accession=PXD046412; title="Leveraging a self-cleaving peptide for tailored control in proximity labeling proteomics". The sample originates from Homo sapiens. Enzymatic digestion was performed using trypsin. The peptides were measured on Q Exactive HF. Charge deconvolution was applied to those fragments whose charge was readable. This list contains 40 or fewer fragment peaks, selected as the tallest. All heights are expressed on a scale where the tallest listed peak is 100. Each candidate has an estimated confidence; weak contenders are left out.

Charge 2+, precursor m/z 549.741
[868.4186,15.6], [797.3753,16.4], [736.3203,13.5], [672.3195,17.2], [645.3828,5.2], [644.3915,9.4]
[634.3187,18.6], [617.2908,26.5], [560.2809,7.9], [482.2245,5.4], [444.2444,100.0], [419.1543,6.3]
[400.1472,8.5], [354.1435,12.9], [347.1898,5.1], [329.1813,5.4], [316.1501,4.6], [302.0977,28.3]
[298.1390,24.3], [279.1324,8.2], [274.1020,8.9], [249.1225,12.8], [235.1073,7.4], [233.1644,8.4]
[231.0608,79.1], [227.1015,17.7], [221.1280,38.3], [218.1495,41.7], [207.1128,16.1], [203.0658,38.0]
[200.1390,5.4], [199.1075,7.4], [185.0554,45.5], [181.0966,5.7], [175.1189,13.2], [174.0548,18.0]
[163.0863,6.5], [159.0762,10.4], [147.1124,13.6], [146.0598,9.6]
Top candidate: DDAYW(kyn)PEAK
Estimated probability: 90%
Modifications: oxidation to kynurenine on W5; Calculated mass: 1097.4666 Da; Intensity explained: 66%; Backbone bonds with an ion: 7 of 8; Protein: Scaffold attachment factor B1 (SAFB, Q15424); Species: Homo sapiens; Measured neutral mass: 1097.467 Da; Order not fixed by the main ion series: none
Annotation:
147.1124,y1
199.1075,internal-PE-28
200.1390,y2-18
203.0658,a2
207.1128,internal-AY-28
218.1495,y2
227.1015,internal-PE
231.0608,b2
235.1073,internal-AY
274.1020,a3
298.1390,internal-PEA
302.0977,b3
329.1813,y3-18
347.1898,y3
354.1435,internal-YW(kyn)
444.2444,y4
617.2908,y5-17
634.3187,y5
797.3753,y6
868.4186,y7